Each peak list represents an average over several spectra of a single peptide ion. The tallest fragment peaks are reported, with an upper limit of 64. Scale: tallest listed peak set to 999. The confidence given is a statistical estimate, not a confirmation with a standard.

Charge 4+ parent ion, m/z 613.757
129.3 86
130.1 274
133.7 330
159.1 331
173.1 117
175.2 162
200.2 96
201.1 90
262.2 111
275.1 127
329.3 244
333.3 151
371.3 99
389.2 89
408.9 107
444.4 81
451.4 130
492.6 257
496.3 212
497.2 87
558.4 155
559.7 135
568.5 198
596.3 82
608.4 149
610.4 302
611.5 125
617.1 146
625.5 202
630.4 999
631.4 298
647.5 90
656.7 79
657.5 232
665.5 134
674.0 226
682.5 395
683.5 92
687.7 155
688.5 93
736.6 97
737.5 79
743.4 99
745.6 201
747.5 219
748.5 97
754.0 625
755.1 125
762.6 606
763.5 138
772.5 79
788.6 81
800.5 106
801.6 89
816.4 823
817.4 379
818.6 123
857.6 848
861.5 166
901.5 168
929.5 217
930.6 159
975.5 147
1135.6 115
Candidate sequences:
  WRDGDWLC(cam)NNC(cam)NNHNYASR, 0.99
PTMs: carbamidomethylation on C8 and carbamidomethylation on C11 | Elemental formula: C101H142N36O33S2 | Explained intensity: 51% | Backbone bonds with an ion: 14 of 18 | Order not fixed by the main ion series: W1-D5
Explained peaks:
y1 +R	175.2
y2 +S	262.2
y3 +A	333.3
y4 +Y	496.3
y5 +N	610.4
y6 +H	747.5
y7 +N	861.5
y8 +N	975.5
y9 +C(cam)	1135.6
y9(2+)	568.5
y10(2+) +N	625.5
y11(2+) +N	682.5
y12(2+) +C(cam)	762.6
b5	630.4
b6 +W	816.4
b6(2+)	408.9
b7 +L	929.5
a7	901.5
imm. W	159.1
y4 M+1	497.2
y5 M+1	611.5
b5 M+1	631.4
y6 M+1	748.5
b6 M+1	817.4
b7 M+1	930.6

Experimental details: Taxonomy: Zea mays. MS2 fragmentation method: HCD. The fragment scans are low resolution (about ±0.5 m/z).